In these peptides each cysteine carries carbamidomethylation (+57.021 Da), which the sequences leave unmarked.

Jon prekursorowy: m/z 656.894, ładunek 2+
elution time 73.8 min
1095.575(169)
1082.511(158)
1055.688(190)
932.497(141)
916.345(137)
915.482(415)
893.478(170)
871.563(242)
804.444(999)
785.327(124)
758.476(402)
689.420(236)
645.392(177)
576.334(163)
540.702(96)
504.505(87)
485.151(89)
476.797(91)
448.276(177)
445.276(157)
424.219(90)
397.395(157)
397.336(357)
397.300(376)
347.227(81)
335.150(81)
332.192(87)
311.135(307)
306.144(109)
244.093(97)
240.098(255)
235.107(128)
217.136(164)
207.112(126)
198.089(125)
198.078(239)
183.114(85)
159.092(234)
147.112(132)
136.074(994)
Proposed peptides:
1. EQALILSLLNAK: 99%
Modified residues: none
Elemental formula: C59H105N15O18
Calculated mass: 1311.7762 Da
Backbone bonds with an ion: 7 of 11
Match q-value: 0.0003
Protein's organism: Schistosoma mansoni
Measured neutral mass: 1311.773 Da
Peaks accounted for:
- y1+, 147.112
- b2-H2O+, 240.098
- b3-H2O+, 311.135
- y3+, 332.192
- b4-H2O+, 424.219
- y4+, 445.276
- y6+, 645.392
- y7+, 758.476
- y8+, 871.563
- y10+, 1055.688
Apparently also in the isolation window: MIGNWEAAYQDLQTSLK, 3+, precursor 656.66. Ions: y3+ 347.227, y4+ 448.276, y5+ 576.334, y6+ 689.420, y7+ 804.444, y8+ 932.497

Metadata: Taxon: Schistosoma mansoni. Conditions of this sample: material: esophageal fragment of adult worm; time: adult, 45 days after mouse infection. The enzyme used for digestion was trypsin. The mass spectrometer used for acquisition was Q Exactive HF.